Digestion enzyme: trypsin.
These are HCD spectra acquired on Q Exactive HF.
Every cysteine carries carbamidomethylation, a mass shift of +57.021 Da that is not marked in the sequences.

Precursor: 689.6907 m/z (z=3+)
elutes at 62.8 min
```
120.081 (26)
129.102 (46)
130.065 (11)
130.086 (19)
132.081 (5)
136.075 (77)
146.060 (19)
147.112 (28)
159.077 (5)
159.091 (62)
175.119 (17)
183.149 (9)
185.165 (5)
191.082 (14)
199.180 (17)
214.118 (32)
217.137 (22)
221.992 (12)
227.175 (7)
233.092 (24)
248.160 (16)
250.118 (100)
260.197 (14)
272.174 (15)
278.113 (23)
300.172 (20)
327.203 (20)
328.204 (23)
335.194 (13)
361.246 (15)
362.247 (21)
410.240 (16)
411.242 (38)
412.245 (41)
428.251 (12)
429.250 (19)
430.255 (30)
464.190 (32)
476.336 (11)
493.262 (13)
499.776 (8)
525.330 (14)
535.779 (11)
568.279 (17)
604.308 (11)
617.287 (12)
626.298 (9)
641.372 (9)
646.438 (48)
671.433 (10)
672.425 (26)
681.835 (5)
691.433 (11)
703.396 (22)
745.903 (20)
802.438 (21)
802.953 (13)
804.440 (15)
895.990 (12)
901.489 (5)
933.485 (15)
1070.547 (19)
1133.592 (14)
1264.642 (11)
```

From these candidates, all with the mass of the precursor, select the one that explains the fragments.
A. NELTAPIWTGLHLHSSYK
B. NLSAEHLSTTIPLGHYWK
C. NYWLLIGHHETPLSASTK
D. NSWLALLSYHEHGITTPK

Answer C: NYWLLIGHHETPLSASTK.

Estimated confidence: 99%
Assigned peaks:
  250.118 a2
  136.075 immonium Y
  159.091 immonium W
  129.102 y1-H2O
  464.190 b3
  147.112 y1
  278.113 b2
  703.396 y7
  802.438 y15++
  745.903 y14++
  300.172 internal-WL
  130.086 y1-NH3
  1070.547 y10
  199.180 internal-LL-CO
  248.160 y2
  272.174 internal-WL-CO
  804.440 y8
  933.485 y9
  493.262 y5
  335.194 y3
  604.308 y11++
  535.779 y10++
  1264.642 y12
  227.175 internal-LL
  159.077 internal-SA